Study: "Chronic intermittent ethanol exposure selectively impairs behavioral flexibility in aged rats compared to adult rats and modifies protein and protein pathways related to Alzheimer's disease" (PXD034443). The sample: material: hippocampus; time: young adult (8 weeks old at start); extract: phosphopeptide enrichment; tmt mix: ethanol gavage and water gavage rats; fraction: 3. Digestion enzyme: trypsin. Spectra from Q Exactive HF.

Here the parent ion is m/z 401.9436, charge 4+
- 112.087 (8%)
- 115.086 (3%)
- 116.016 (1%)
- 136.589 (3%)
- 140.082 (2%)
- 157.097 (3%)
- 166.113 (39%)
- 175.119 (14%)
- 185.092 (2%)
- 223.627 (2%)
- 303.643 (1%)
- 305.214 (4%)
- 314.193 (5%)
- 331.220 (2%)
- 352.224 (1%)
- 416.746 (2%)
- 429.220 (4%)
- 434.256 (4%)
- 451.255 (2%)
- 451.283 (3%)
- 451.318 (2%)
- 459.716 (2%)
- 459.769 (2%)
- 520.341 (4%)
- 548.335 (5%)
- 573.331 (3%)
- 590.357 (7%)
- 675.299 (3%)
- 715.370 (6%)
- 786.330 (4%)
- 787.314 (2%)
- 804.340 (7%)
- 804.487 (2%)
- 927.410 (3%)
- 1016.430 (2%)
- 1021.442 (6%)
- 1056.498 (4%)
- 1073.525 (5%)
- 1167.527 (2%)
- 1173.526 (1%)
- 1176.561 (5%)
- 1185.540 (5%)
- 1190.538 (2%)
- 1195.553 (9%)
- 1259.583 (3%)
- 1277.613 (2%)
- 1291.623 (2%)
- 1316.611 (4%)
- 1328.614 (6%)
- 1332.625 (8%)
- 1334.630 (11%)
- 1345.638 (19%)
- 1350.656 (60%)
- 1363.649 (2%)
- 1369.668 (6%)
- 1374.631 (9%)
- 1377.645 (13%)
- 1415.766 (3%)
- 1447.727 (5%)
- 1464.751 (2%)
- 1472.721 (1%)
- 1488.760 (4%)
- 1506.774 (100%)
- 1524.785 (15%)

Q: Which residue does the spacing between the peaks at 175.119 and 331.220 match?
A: Peak-to-peak difference 156.101; matches arginine (R), residue mass 156.101.

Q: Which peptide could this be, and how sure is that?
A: [TMTpro]-ERLES[Phospho]C[Carbamidomethyl]DRR
Estimated confidence: confident

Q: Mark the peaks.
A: {"imm. R-NH3": 112.087, "y_2++": 166.113, "y_1": 175.119, "y_3++": 223.627, "y_4++": 303.643, "tag ion": 305.214, "y_2-NH3": 314.193, "y_2": 331.220, "b_3++": 352.224, "b_4++": 416.746, "y_3-NH3": 429.220, "b_1": 434.256, "b_5-H3PO4++": 451.255, "b_2-NH3": 573.331, "b_2": 590.357, "y_5-H3PO4": 675.299, "y_6-H3PO4": 804.340, "y_8-H3PO4": 1073.525, "b_7-H3PO4": 1176.561}